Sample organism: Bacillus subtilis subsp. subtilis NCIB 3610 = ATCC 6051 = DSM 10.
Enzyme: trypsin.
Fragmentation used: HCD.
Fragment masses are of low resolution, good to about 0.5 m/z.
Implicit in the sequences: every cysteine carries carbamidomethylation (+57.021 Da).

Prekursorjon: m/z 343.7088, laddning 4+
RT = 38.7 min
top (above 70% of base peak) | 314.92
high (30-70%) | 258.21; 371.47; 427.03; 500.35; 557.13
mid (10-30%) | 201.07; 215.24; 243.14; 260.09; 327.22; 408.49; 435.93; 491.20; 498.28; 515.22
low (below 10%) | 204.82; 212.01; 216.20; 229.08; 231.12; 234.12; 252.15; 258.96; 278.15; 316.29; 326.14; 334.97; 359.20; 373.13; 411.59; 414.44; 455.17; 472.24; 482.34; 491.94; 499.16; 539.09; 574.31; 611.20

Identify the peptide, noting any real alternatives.
MKIEELIAIRR, very strong

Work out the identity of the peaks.
515.22 [y4], 258.21 [y4^2+], 314.92 [y5^2+], 371.47 [y6^2+], 435.93 [y7^2+], 500.35 [y8^2+], 557.13 [y9^2+], 414.44 [y10^3+], 260.09 [b2], 373.13 [b3], 316.29 [b5^2+], 498.28 [y4-NH3], 243.14 [b2-NH3], 499.16 [y4-NH3 M+1]

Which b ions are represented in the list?
b2, b3 and b5.

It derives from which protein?
N-acetyldiaminopimelate deacetylase (ykuR, O34916), residues 1 to 11.

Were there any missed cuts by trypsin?
Count: 2. Location: after K2 and R10.

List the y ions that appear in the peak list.
y4, y5, y6, y7, y8, y9 and y10.